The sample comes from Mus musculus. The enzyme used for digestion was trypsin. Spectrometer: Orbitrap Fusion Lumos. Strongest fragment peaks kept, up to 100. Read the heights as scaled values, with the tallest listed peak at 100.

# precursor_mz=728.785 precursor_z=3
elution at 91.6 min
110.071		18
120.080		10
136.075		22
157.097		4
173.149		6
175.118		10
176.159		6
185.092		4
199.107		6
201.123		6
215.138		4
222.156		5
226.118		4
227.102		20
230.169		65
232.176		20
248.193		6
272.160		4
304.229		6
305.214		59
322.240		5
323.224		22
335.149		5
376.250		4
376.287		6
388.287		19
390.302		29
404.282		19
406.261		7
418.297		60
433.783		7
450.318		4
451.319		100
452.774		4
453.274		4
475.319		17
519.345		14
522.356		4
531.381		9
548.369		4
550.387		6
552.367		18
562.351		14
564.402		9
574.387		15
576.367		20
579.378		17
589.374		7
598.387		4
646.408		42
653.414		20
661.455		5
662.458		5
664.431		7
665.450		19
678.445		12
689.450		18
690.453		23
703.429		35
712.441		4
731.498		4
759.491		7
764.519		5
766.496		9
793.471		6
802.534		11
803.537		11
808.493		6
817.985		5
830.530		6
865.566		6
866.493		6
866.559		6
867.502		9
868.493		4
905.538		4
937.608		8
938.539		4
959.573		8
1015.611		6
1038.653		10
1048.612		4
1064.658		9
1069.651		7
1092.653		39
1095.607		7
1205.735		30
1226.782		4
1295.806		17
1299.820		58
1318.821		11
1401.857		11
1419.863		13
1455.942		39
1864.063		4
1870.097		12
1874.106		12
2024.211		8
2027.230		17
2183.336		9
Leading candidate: [TMTpro]-LLDIAEK[TMTpro]ENVK[TMTpro], near certain
Calculated mass: 2183.3347 Da
Matched intensity: 26%
Protein match: Replication factor C subunit 4 (Rfc4, Q99J62)
Location: 211-221
Measured neutral mass: 2183.333 Da
Residues whose order the peaks leave open: none
Peak assignments: 305.214 whole tag | 390.302 a1 | 418.297 b1 | 451.319 y1 | 531.381 b2 | 550.387 y2 | 646.408 b3 | 664.431 y3 | 731.498 a4 | 759.491 b4 | 793.471 y4 | 802.534 a5 | 817.985 b9^2 | 830.530 b5 | 959.573 b6
Probably mixed in: [TMTpro]-VAVEYLDPSPEVQK[TMTpro] (3+), giving 475.319 b2 | 574.387 b3 | 579.378 y2 | 678.445 y3 | 703.429 b4 | 866.493 b5